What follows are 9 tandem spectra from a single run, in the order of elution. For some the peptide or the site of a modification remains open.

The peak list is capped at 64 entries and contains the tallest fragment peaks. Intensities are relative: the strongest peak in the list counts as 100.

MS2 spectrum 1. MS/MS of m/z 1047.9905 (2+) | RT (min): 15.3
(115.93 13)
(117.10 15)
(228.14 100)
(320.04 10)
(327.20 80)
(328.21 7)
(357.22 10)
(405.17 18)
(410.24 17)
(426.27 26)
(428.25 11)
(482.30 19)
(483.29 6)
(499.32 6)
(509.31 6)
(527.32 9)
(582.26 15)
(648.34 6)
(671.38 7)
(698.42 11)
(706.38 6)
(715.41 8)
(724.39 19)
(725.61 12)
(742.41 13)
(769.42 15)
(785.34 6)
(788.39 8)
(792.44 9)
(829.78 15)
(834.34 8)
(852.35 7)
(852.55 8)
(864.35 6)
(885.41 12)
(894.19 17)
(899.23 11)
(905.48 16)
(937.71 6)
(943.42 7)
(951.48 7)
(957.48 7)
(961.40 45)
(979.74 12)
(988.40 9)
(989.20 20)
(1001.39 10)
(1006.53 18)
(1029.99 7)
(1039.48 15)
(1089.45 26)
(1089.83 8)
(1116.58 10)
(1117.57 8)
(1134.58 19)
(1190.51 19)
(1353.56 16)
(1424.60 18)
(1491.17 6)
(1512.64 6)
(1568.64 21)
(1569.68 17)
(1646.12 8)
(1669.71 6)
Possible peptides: no peptide assigned

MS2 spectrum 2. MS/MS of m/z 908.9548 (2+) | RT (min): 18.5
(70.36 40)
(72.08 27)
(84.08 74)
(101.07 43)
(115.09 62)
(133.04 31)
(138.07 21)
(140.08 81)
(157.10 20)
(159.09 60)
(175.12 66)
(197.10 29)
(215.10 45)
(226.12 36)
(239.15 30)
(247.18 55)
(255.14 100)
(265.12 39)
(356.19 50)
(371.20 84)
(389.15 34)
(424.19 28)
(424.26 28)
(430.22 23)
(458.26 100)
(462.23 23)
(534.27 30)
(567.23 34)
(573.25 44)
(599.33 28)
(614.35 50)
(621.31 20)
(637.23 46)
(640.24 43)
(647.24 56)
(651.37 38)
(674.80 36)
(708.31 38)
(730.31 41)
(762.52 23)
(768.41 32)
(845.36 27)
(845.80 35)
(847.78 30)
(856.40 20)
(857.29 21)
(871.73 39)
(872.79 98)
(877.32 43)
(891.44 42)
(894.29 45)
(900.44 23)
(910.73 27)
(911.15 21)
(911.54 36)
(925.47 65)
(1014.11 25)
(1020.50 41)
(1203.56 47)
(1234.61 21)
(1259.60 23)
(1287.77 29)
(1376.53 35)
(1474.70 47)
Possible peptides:
1. VRSPQVEEYN(+0.98)GVWPR [35%]
2. VRSPQVEEYNGVWPR selected as M+1 [15%]
Assigned peaks, assuming the first: {"immonium V": 72.08, "immonium W": 159.09, "y1+": 175.12, "b2-NH3+": 239.15, "y2-NH3+": 255.14, "y5+": 614.35, "precursor-NH3++": 900.44, "b8+": 925.47, "b10+": 1203.56, "y12+": 1474.70}

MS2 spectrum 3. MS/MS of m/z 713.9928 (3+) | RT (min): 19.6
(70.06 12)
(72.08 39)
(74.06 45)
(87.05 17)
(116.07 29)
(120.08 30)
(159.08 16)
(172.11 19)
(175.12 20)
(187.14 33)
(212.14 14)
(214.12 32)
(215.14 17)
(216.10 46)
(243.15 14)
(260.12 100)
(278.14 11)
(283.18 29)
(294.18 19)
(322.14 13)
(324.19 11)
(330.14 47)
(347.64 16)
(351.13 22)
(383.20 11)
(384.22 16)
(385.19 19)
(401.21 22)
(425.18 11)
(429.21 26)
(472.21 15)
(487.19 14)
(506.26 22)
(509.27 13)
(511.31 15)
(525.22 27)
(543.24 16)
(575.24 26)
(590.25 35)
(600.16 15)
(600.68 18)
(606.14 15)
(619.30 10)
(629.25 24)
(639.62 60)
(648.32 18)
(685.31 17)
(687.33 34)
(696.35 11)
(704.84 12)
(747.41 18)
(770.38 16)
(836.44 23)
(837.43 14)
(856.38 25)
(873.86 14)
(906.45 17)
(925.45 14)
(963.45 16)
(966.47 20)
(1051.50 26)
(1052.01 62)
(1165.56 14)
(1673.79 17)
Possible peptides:
1. SQNVYELQEAGIGGIC(+57.02)HAR with a potassium ion in place of a proton (+37.956 Da); the site is not settled [40%]
Assigned peaks: {"immonium V": 72.08, "b2+": 216.10, "b3+": 330.14, "a4+": 401.21, "b4+": 429.21, "y10++": 506.26, "y4+": 543.24, "b5-NH3+": 575.24, "y7+": 770.38, "y15++": 856.38}

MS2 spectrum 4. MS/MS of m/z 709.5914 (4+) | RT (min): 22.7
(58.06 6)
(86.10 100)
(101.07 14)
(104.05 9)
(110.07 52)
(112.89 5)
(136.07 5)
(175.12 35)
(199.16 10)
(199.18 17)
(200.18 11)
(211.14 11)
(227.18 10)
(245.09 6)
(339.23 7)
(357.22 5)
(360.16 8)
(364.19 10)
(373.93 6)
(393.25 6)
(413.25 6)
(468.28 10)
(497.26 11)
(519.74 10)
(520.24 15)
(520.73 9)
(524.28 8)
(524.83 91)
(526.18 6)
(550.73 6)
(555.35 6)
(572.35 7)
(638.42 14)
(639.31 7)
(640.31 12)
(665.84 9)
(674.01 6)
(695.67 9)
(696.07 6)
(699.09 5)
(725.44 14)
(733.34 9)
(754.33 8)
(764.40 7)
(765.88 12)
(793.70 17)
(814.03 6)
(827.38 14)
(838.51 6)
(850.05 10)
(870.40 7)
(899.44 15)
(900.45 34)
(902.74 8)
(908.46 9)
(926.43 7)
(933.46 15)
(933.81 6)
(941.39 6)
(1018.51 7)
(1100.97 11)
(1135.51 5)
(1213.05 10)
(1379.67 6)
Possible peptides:
1. IIETLQHIVLNNQQDFHDDVSYR plus a calcium ion in place of two protons (+37.947 Da), site not determined [40%]
Assigned peaks: {"immonium L/I": 86.10, "immonium Q": 101.07, "immonium H": 110.07, "y1+": 175.12, "a2+": 199.18, "b2+": 227.18, "y8++": 519.74, "y4+": 524.28, "y5+": 639.31, "y6+": 754.33, "y19+++": 793.70, "y20+++": 827.38, "y21+++": 870.40, "b15++": 899.44}

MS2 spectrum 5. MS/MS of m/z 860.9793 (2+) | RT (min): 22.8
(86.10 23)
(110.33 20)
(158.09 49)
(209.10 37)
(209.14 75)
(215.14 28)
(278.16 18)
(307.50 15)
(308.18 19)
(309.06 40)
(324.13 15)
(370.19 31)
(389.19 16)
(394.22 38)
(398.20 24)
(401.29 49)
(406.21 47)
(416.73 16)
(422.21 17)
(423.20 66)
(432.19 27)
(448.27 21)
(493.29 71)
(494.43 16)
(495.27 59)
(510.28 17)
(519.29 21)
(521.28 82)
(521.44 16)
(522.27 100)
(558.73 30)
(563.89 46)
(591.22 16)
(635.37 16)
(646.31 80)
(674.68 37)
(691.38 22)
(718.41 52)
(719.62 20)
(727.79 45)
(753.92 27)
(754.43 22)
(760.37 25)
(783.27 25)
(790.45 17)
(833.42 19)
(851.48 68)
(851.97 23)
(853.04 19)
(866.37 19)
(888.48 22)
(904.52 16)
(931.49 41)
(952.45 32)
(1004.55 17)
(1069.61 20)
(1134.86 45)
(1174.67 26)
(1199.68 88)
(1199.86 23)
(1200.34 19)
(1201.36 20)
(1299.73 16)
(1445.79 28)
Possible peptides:
1. VN(+0.98)AHVPVNVVATIQMK [95%]
Assigned peaks: {"immonium L/I": 86.10, "y2+": 278.16, "internal N(+0.98)AH": 324.13, "y3-NH3+": 389.19, "y3+": 406.21, "b8++": 416.73, "b4+": 423.20, "y4+": 519.29, "b5+": 522.27, "y6+": 691.38, "y13++": 718.41, "y14++": 753.92, "y7+": 790.45, "precursor-H2O++": 851.97, "b9+": 931.49, "y11+": 1199.68}

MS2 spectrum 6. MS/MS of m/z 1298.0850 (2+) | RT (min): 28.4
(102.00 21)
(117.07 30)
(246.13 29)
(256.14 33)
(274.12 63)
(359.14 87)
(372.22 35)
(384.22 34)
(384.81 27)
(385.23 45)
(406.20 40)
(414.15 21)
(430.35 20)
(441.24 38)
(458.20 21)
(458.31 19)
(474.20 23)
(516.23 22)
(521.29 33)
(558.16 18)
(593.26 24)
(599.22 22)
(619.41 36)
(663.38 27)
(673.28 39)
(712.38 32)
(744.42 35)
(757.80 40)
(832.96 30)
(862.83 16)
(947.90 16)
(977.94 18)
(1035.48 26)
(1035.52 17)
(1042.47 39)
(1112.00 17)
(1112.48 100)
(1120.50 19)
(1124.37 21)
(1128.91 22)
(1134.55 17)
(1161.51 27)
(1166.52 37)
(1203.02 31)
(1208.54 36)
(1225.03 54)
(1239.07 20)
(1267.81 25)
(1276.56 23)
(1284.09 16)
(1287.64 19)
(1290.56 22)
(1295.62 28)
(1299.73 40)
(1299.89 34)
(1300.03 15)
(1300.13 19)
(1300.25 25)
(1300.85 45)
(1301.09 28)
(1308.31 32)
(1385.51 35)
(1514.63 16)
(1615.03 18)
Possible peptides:
1. C(+57.02)IVPTC(+57.02)VGFPMETSFYYSSVTK plus a sodium ion in place of a proton (+21.982 Da), site not determined [35%]
Assigned peaks: {"a2+": 246.13, "b2+": 274.12, "y5+": 521.29, "y19++": 1112.00, "y20++": 1161.51, "b13+": 1514.63}

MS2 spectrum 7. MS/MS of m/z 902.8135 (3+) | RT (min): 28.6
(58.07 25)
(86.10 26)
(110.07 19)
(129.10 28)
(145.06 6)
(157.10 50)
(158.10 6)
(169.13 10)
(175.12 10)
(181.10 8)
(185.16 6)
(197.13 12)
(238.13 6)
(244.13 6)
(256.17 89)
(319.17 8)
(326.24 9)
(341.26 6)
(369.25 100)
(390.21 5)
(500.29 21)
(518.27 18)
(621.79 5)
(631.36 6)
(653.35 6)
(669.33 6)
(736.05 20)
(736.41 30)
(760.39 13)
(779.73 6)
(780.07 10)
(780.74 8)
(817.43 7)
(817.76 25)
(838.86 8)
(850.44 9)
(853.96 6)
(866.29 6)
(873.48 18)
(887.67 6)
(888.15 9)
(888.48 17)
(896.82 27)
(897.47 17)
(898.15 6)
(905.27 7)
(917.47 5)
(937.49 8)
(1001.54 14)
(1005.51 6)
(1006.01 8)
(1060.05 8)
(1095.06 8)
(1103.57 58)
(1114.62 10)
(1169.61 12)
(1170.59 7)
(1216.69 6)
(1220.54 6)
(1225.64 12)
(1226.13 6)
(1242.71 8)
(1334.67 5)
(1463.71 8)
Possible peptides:
1. (+27.99)-IVLM(+15.99)PVHTDADIDKIQLEIQAGSR [80%]
Assigned peaks: {"immonium L/I": 86.10, "immonium H": 110.07, "y1+": 175.12, "y3+": 319.17, "a3+": 326.24, "y4+": 390.21, "y5+": 518.27, "y6+": 631.36, "y7+": 760.39, "y8+": 873.48, "precursor-H2O+++": 896.82, "b16++": 917.47, "y9+": 1001.54, "y18++": 1005.51, "y18++ M+1": 1006.01, "y20++": 1103.57, "y10+": 1114.62, "y11+": 1242.71}

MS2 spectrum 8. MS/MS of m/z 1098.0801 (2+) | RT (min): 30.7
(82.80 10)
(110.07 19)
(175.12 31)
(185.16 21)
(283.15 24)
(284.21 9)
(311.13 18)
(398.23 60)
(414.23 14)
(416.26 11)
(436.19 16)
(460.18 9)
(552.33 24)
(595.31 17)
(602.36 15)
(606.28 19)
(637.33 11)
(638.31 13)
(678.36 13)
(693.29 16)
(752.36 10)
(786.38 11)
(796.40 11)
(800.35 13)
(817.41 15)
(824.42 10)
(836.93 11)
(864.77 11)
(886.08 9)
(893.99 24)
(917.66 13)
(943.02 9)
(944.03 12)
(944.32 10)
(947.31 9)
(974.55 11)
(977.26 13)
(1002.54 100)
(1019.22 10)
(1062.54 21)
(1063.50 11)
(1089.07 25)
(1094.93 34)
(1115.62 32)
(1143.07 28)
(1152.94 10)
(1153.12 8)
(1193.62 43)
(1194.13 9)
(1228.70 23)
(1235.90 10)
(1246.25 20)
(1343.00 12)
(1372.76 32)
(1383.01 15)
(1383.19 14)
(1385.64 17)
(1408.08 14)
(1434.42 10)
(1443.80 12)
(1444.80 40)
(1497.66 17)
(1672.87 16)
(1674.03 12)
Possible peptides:
1. YFVLNN(+0.98)AGSLIPTMAVSQLR [80%]
2. YFVLN(+0.98)NAGSLIPTMAVSQLR [15%]
The site of the modification is ambiguous.
Assigned peaks, assuming the first: {"y1+": 175.12, "a2+": 283.15, "b2+": 311.13, "y3+": 416.26, "y5+": 602.36, "b5+": 637.33, "y13-NH3++": 678.36, "b6+": 752.36, "y16++": 836.93, "y18++": 943.02, "y9+": 1002.54, "b10-H2O+": 1062.54, "b10-NH3+": 1063.50, "precursor-H2O++": 1089.07, "y10+": 1115.62, "b11+": 1193.62, "y11+": 1228.70, "y13+": 1372.76, "y14+": 1443.80, "y16+": 1672.87}

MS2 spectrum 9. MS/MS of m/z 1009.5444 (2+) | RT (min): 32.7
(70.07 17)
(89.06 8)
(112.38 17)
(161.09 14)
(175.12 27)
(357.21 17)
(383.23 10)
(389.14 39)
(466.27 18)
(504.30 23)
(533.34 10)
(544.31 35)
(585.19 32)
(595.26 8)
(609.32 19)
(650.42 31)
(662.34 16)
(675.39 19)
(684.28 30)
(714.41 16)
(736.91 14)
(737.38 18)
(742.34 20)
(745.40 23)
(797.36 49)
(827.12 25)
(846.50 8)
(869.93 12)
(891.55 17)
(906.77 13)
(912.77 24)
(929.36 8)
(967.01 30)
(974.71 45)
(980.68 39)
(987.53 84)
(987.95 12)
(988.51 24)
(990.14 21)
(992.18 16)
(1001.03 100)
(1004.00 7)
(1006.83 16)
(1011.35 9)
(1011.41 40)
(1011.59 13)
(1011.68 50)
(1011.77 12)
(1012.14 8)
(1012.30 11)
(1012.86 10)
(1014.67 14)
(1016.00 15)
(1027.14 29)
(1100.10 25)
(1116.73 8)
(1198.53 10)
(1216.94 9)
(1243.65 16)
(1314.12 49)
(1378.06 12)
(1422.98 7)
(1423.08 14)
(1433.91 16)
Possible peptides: none found

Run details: Enzymatic digestion was performed using trypsin. Tandem mass spectra were obtained by CID.